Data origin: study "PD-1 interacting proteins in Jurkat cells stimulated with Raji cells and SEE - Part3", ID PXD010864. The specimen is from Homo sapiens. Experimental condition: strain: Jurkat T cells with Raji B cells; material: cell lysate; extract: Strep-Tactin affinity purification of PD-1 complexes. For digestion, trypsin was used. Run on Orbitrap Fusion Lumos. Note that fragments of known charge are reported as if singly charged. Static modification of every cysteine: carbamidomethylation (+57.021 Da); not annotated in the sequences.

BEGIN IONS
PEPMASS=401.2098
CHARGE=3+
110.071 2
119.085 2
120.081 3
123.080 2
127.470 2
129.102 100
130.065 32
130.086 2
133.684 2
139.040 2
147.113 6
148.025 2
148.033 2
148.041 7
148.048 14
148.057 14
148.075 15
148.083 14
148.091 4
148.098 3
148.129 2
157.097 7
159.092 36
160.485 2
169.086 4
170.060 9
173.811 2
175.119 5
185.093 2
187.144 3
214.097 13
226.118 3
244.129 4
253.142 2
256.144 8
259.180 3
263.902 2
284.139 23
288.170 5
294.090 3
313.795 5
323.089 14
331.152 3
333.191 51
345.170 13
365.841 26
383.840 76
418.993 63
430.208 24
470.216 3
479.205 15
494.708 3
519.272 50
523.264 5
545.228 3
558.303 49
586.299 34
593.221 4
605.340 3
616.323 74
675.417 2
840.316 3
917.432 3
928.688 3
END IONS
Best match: GVKDWPWWK (near certain)
Mods: none
Elemental formula: C61H80N14O12
Monoisotopic mass: 1200.6080 Da
Precursor error: -0.4 ppm
Backbone bonds with an ion: 6 of 8
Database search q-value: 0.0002
Organism: Homo sapiens
Neutral mass: 1200.608 Da
Residues the ladder does not order: G1-V2, D4-W5
Peak annotations:
m/z 129.102: a2
m/z 616.323: y4
m/z 333.191: y2
m/z 519.272: y3
m/z 558.303: a5
m/z 159.092: imm W
m/z 586.299: b5
m/z 430.208: int KDW
m/z 284.139: int WP
m/z 256.144: int WP-CO
m/z 157.097: b2
m/z 147.113: y1
m/z 523.264: y7++
m/z 244.129: int KD
m/z 470.216: int WPW
m/z 917.432: y6
m/z 130.086: y1-NH3